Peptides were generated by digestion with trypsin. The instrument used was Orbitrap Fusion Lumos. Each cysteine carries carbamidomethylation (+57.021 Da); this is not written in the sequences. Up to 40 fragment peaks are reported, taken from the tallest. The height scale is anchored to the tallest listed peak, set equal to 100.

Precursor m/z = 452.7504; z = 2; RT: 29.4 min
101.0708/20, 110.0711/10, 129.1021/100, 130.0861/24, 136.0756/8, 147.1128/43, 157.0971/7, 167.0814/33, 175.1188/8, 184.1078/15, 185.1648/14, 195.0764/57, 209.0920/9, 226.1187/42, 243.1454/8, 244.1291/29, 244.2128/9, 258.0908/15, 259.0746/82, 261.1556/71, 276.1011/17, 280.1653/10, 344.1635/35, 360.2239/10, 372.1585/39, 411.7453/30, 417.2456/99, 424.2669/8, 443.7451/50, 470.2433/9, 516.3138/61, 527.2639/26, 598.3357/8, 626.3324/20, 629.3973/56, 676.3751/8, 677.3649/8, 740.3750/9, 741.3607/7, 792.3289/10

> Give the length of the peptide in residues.
It has 8 residues.

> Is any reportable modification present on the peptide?
Yes, specifically oxidation on M2.

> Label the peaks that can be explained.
{"129.1021": "y1-H2O", "417.2456": "y4", "259.0746": "b2-NH3", "261.1556": "y2", "516.3138": "y5", "629.3973": "y6", "443.7451": "parent-H2O 2+", "147.1128": "y1", "372.1585": "b3-NH3", "244.1291": "y2-NH3", "527.2639": "b5-H2O", "130.0861": "y1-NH3", "101.0708": "a1", "626.3324": "b6-H2O", "276.1011": "b2", "258.0908": "b2-H2O", "360.2239": "y3", "470.2433": "b4-H2O", "740.3750": "b7-H2O", "243.1454": "y2-H2O", "741.3607": "b7-NH3", "157.0971": "VG internal"}

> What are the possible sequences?
QM[Oxidation]IVGVNK
Reliability: 99%

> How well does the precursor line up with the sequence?
theoretical_mz=452.7497; error=+1.6 ppm.

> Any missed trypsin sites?
None.

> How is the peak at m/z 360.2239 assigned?
The peak at m/z 360.2239 belongs to y3, i.e. the last 3 residues (VNK), charge 1+.

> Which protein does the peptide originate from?
Elongation factor 1-alpha (EHI_011210, P31018), residues 147 to 154 (not unique: other genes encoding it, 1).